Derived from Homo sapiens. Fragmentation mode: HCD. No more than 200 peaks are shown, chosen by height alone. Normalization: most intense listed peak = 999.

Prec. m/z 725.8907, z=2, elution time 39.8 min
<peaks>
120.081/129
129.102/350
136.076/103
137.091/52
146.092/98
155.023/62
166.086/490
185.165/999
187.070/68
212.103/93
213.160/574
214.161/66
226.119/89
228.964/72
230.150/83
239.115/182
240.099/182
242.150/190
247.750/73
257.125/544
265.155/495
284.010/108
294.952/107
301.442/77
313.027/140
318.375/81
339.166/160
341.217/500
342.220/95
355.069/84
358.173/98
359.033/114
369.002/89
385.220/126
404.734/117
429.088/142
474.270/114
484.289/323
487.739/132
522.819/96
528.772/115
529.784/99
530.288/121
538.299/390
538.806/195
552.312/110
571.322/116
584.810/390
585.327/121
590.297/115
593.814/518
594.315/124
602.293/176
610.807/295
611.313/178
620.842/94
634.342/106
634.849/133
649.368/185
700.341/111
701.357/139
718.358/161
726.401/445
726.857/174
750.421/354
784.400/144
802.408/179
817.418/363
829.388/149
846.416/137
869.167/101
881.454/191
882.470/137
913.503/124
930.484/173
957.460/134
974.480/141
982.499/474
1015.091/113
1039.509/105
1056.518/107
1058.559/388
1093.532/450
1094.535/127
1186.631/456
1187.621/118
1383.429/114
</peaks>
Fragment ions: 185.165 = a2+, 213.160 = b2+, 257.125 = internal QQ, 593.814 = b10++, 341.217 = b3+, 265.155 = y2+, 166.086 = y1+, 982.499 = y8+, 1186.631 = b10+, 1093.532 = y9-NH3+, 584.810 = b10-H2O++, 1058.559 = b9+, 750.421 = y6+, 484.289 = internal KQQV, 610.807 = y10-H2O++, 881.454 = y7+, 242.150 = internal LQ, 649.368 = y5+, 802.408 = b7+, 611.313 = y10-H2O++ isotope, 784.400 = b7-H2O+, 701.357 = b6+, 634.849 = b11-H2O++ isotope, 120.081 = immonium F, 1094.535 = y9-NH3+ isotope, 385.220 = internal KQQ, 594.315 = b10++ isotope, 530.288 = b9++ isotope, 552.312 = b5-H2O+, 634.342 = b11-H2O++, 529.784 = b9++, 358.173 = internal QQT, 342.220 = b3+ isotope, 230.150 = internal TK, 214.161 = b2+ isotope
Proposed sequence: VLQQTMTKQQVF [0.99]
PTMs: none; Calculated monoisotopic mass: 1449.7650 Da; Share of listed intensity explained: 58%; Source protein: Mitochondrial genome maintenance exonuclease 1 (MGME1, Q9BQP7); Order taken from the database: V1-L2, K8-Q9